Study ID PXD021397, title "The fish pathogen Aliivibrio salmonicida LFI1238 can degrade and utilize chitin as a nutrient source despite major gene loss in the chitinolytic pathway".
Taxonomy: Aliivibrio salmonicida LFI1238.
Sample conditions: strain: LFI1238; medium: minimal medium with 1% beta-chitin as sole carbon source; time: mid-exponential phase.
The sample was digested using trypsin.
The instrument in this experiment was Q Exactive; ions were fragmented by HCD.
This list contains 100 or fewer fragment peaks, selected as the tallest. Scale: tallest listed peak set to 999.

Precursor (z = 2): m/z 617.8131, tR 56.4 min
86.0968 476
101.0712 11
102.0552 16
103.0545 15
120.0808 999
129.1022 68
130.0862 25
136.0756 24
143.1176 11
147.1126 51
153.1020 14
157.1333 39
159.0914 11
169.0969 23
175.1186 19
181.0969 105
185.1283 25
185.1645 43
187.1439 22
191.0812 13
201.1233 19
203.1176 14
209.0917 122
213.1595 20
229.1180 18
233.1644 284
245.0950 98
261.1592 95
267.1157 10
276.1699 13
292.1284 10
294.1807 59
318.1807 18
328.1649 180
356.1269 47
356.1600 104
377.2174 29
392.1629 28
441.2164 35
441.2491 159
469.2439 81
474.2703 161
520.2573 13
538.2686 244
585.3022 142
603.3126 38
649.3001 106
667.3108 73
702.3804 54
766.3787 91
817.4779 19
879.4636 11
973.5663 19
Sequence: [Gln->pyro-Glu]-QPFLVEPM[Oxidation]FK (confidence 99%)
Calculated mass: 1233.6104 Da; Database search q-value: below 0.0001; Protein match: Iron(III) ABC transporter, periplasmic iron-compound-binding protein (fbpA, B6EL20); Organism: Aliivibrio salmonicida; Observed mass: 1233.612 Da; Order not shown by the fragments: Q1-P2
Peak annotations: 147.1126 [y1+] | 294.1807 [y2+] | 441.2164 [y3+] | 538.2686 [y4+] | 667.3108 [y5+] | 766.3787 [y6+] | 879.4636 [y7+] | 209.0917 [b2+] | 356.1600 [b3+] | 469.2439 [b4+] | 129.1022 [y1-H2O+] | 130.0862 [y1-NH3+] | 276.1699 [y2-H2O+] | 377.2174 [y3-CH4SO+] | 474.2703 [y4-CH4SO+] | 520.2573 [y4-H2O+] | 603.3126 [y5-CH4SO+] | 649.3001 [y5-H2O+] | 702.3804 [y6-CH4SO+] | 191.0812 [b2-H2O+] | 181.0969 [a2+] | 328.1649 [a3+] | 441.2491 [a4+] | 185.1645 [internal LV-CO] | 201.1233 [internal VE-CO] | 213.1595 [internal LV] | 229.1180 [internal VE] | 233.1644 [internal FL-CO] | 245.0950 [internal PM[Oxidation]] | 261.1592 [internal FL] | 392.1629 [internal PM[Oxidation]F] | 86.0968 [imm(L/I)] | 101.0712 [imm(Q)] | 102.0552 [imm(E)] | 120.0808 [imm(F)]